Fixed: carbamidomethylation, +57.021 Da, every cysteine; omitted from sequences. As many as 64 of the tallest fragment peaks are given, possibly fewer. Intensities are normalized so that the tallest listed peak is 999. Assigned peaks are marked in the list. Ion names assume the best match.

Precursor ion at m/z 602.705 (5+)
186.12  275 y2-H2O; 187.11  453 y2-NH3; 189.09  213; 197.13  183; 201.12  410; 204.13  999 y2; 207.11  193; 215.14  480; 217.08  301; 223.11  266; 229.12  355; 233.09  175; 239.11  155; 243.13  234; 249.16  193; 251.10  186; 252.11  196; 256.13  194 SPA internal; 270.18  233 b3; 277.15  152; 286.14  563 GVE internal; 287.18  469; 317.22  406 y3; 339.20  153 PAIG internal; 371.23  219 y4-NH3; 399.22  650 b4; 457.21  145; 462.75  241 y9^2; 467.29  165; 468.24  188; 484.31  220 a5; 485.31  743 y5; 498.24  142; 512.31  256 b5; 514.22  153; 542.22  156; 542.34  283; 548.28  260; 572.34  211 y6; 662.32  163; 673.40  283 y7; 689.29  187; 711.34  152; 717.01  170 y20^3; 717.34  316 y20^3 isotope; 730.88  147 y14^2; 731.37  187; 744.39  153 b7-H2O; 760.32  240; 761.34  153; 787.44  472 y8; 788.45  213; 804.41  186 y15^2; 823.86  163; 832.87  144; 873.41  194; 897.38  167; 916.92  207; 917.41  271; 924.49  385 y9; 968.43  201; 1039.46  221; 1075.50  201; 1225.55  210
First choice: LGVEIYSVSTDTHFAHAAWHNTSPAIGK - fairly high, 90%
PTMs: none; Matched intensity: 47%; Bond coverage: 13 of 27; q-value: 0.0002; Measured neutral mass: 3008.489 Da

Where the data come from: The peptides come from proteins digested with trypsin. The measurements used Q Exactive as the mass spectrometer and HCD for fragmentation.